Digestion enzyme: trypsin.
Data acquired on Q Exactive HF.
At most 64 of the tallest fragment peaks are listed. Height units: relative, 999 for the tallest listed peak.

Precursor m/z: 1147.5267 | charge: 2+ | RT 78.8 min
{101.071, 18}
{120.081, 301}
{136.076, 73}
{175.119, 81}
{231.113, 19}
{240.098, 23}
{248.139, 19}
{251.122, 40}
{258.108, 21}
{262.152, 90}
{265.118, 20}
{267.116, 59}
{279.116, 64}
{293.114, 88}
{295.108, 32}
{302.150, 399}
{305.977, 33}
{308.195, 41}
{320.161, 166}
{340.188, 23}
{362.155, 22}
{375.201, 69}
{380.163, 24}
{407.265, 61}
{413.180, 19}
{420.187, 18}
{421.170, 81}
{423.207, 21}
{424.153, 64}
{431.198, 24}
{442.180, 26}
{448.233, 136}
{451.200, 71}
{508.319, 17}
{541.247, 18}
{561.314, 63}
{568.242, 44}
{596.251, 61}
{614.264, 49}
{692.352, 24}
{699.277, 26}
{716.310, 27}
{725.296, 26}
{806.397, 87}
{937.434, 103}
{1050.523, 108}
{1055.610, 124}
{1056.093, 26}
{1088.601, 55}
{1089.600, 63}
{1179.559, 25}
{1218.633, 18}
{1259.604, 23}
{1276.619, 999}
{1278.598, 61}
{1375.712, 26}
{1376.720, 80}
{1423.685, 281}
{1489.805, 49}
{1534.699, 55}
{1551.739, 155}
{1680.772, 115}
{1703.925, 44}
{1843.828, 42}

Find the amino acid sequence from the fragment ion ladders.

Precursor neutral mass is 2293.039 Da (m/z 1147.5267, charge state 2+).

With water plus a proton (19.018) as the starting point, the y ladder from the C-terminus reads:
y1 175.119: +156.101 = R
y2 262.152: +87.033 = S
y3 448.233: +186.081 = W
y4 561.314: +113.081 = L/I
y5 692.352: +131.038 = M
y6 806.397: +114.045 = N
y7 937.434: +131.037 = M
y8 1050.523: +113.089 = L/I
y9 1179.559: +129.036 = E
y10 1276.619: +97.060 = P
y11 1423.685: +147.066 = F
y12 1551.739: +128.054 = Q
y13 1680.772: +129.033 = E
y14 1843.828: +163.056 = Y
From the last y ion up to MH+: 450.22 = an unassigned stretch

b series from the N-terminal end, starting value H+ (1.007):
b 320.161: +319.154 = a gap that could be R + Y
b 451.200: +131.039 = M
b 614.264: +163.064 = Y

That gives [319.154]MYEQFPELMNMLWSR; these steps do not settle the rest. Mass does not tell L from I, so L stands for either.

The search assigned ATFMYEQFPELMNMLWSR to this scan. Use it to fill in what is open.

319.154 Da is ATF, whose residues add up to 319.153.
Whole peptide: calculated 2293.037 Da, measured 2293.039.

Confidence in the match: confident
Annotation: 1276.619 is y10; 302.150 is b3-H2O; 120.081 is immonium F; 1423.685 is y11; 320.161 is b3; 1551.739 is y12; 448.233 is y3; 1680.772 is y13; 1050.523 is y8; 937.434 is y7; 262.152 is y2; 293.114 is int. YE; 806.397 is y6; 421.170 is int. YEQ; 175.119 is y1; 136.076 is immonium Y; 451.200 is b4; 279.116 is int. FM; 424.153 is int. MYE; 561.314 is y4; 596.251 is b5-H2O; 267.116 is int. MY-CO; 1534.699 is y12-NH3; 614.264 is b5; 568.242 is int. YEQF; 1843.828 is y14; 251.122 is int. FM-CO; 295.108 is int. MY; 716.310 is int. PELMNM; 442.180 is int. FMY; 725.296 is b6-H2O; 1179.559 is y9; 431.198 is y3-NH3; 380.163 is int. TFM; 692.352 is y5; 240.098 is int. EQ-H2O; 1259.604 is y10-NH3; 340.188 is int. PEL; 362.155 is int. TFM-H2O; 423.207 is a4; 258.108 is int. EQ; 265.118 is int. YE-CO; 101.071 is immonium Q